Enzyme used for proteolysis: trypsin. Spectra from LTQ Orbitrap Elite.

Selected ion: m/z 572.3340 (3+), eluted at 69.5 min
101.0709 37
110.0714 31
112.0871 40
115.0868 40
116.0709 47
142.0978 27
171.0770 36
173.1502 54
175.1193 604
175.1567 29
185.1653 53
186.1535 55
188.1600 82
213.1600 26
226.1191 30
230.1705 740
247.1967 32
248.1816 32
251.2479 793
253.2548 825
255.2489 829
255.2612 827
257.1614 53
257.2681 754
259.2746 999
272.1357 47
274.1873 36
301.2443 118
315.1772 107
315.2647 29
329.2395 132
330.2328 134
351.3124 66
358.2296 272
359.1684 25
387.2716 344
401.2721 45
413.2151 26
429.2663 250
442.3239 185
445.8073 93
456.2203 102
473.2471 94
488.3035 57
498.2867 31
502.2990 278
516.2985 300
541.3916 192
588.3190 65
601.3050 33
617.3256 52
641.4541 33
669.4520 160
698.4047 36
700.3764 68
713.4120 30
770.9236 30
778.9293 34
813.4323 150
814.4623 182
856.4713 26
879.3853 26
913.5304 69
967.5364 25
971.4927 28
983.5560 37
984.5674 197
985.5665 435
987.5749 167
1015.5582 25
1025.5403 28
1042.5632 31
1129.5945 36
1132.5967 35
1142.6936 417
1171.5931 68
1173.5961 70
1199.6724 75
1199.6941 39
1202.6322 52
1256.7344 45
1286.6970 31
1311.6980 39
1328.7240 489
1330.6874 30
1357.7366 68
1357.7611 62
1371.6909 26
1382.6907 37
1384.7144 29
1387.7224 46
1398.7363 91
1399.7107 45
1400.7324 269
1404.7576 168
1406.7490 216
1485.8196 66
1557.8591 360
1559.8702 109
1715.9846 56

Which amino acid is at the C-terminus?
Arginine, R.

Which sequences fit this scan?
(+229.16)-QASPQK(+229.16)DDLVR (prob. 99%)

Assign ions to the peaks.
m/z 101.0709: Q immonium
m/z 112.0871: R-NH3 immonium
m/z 175.1193: y1
m/z 230.1705: cleaved tag
m/z 257.1614: y2-NH3
m/z 274.1873: y2
m/z 330.2328: a1
m/z 358.2296: b1
m/z 387.2716: y3
m/z 401.2721: a2
m/z 429.2663: b2
m/z 488.3035: a3
m/z 498.2867: b3-H2O
m/z 502.2990: y4
m/z 516.2985: b3
m/z 588.3190: internal-K(+229.16)DD
m/z 617.3256: y5
m/z 698.4047: internal-PQK(+229.16)D
m/z 813.4323: internal-PQK(+229.16)DD
m/z 1199.6941: y8
m/z 1311.6980: b8-NH3
m/z 1328.7240: b8
m/z 1357.7611: y10
Another precursor seems to contribute: (+229.16)-VIVQPSNR/2 at m/z 571.35, with b2 442.3239, y4 473.2471, b3 541.3916, y5 601.3050, b4 669.4520, y6 700.3764